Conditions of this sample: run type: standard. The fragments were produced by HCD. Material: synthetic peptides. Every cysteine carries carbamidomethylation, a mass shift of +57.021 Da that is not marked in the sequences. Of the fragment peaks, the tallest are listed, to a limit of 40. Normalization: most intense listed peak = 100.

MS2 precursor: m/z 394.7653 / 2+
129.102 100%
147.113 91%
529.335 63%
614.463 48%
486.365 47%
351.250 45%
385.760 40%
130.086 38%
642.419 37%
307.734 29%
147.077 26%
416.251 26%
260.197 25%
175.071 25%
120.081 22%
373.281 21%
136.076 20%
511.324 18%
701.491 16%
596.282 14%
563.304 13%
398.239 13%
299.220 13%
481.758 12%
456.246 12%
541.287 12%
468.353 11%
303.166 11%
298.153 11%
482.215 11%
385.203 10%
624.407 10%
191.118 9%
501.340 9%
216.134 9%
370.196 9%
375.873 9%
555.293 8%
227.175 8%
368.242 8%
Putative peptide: SSKILIK (0.99)
Chemical formula: C36H69N9O10
Error: -0.9 ppm
Share of listed intensity explained: 81%
Backbone bonds with an ion: 6 of 6
Order not shown by the fragments: none
Interpreted peaks: {"y(1)-H2O": 129.10, "y(1)-NH3": 130.09, "a(2)": 147.08, "y(1)": 147.11, "b(2)": 175.07, "int. SK": 216.13, "int. IL": 227.18, "y(2)": 260.20, "y(5)-NH3++": 299.22, "b(3)": 303.17, "y(5)++": 307.73, "y(6)++": 351.25, "y(3)": 373.28, "precursor-H2O++": 385.76, "b(4)-H2O": 398.24, "b(4)": 416.25, "y(4)-H2O": 468.35, "y(4)": 486.37, "a(5)": 501.34, "b(5)-H2O": 511.32, "b(5)": 529.34, "y(5)": 614.46, "b(6)-H2O": 624.41, "b(6)": 642.42, "y(6)": 701.49}